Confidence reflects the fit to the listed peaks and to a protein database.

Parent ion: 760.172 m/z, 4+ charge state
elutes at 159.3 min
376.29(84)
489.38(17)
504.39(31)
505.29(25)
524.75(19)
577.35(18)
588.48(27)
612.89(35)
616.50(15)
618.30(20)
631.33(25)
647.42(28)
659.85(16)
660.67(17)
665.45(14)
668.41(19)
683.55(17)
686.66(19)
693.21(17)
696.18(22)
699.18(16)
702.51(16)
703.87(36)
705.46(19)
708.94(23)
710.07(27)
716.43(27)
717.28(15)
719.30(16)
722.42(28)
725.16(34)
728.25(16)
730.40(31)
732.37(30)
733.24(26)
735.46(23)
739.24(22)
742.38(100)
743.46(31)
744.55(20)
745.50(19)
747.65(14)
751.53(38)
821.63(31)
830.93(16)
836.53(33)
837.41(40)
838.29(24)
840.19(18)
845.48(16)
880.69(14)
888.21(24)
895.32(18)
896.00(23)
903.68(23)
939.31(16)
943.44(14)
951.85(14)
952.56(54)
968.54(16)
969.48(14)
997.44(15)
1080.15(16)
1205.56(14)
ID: (+229.16)-M(+15.99)FVVTGPALAEIDLQELQGYLQK(+229.16)
Match probability: 90%
Modifications: a TMT 6/10/11-plex tag on the N-terminus, oxidation on M1 and a TMT 6/10/11-plex tag on K23; Formula: C133[13C]8H227N29[15N]2O40S; Observed mass: 3036.659 Da; Stretches of unproven order: M1-V4, T5-L9, E11-D13, Q15-Q18, G19-L21
Fragment annotation:
  376.29 y1
  504.39 y2
  668.41 y9 2+
  722.42 b4
  725.16 y10 2+
  837.41 y5
  838.29 y5 iso1
  903.68 y13 2+
  939.31 y14 2+

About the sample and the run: Taxon: Homo sapiens. Conditions of this sample: fraction: 5. Digestion: trypsin. Acquired on Orbitrap Fusion Lumos with CID. Fragment tolerance: 0.5 m/z.